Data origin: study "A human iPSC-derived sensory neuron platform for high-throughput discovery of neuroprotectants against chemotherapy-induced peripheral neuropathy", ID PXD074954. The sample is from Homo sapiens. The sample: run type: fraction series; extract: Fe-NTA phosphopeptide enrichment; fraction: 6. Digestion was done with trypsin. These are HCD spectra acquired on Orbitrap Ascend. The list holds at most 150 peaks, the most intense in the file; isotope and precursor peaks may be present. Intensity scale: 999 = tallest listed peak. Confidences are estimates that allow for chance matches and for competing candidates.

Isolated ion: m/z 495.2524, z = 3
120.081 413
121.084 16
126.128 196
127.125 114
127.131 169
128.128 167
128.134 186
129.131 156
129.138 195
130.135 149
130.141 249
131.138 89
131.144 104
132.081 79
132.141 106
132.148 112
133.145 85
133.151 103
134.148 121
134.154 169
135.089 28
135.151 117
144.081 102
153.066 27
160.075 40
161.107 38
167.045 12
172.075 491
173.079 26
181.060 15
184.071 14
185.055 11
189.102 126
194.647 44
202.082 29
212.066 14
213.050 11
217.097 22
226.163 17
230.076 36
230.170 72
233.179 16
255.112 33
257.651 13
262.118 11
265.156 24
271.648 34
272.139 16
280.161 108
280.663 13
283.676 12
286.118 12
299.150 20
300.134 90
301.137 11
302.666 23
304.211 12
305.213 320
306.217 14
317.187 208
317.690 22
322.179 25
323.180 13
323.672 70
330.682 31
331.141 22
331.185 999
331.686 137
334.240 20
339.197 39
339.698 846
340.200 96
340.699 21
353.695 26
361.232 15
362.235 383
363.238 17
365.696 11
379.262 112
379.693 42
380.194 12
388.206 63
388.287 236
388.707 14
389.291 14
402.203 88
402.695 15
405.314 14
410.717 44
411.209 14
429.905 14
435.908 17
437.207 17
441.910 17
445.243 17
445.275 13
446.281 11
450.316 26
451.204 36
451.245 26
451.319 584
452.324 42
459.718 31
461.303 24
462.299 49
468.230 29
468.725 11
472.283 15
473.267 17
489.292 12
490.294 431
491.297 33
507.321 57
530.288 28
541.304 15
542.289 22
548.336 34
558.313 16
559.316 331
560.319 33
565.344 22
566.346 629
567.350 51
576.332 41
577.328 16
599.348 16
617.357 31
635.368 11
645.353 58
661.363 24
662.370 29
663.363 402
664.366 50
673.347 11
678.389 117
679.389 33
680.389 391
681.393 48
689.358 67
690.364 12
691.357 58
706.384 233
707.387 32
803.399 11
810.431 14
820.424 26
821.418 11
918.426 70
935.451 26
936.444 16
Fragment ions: 451.319 is y1+ +K(tmtpro) | 226.163 is y1++ | 566.346 is y2+ +D | 283.676 is y2++ | 680.389 is y3+ +N | 362.235 is b1+ +(tmtpro)-G | 490.294 is b2+ +Q | 548.336 is y2-H2O+ | 663.363 is y3-NH3+ | 810.431 is y4-NH3+ | 472.283 is b2-H2O+ | 473.267 is b2-NH3+ | 559.316 is b3-H3PO4+ | 706.384 is b4-H3PO4+ | 820.424 is b5-H3PO4+ | 935.451 is b6-H3PO4+ | 334.240 is a1+ | 462.299 is a2+ | 202.082 is internal ND-CO | 230.076 is internal ND | 262.118 is internal FN | 120.081 is imm F | 305.213 is tag ion | 126.128 is reporter | 127.125 is reporter | 127.131 is reporter | 128.128 is reporter | 128.134 is reporter | 129.131 is reporter | 129.138 is reporter | 130.135 is reporter | 130.141 is reporter | 131.138 is reporter | 131.144 is reporter | 132.141 is reporter | 132.148 is reporter | 133.145 is reporter | 133.151 is reporter | 134.148 is reporter | 134.154 is reporter | 135.151 is reporter | 121.084 is imm F isotope | 306.217 is tag ion isotope | 363.238 is b1+ isotope | 452.324 is y1+ isotope | 491.297 is b2+ isotope | 560.319 is b3-H3PO4+ isotope | 567.350 is y2+ isotope | 664.366 is y3-NH3+ isotope | 681.393 is y3+ isotope | 707.387 is b4-H3PO4+ isotope
Peptide: (tmtpro)-GQS(ph)FNDK(tmtpro)
Est. probability: 0.99
Calculated mass: 1482.7365 Da | Bond coverage: 5 of 6 | Measured neutral mass: 1482.735 Da | Order not fixed by the main ion series: S3-F4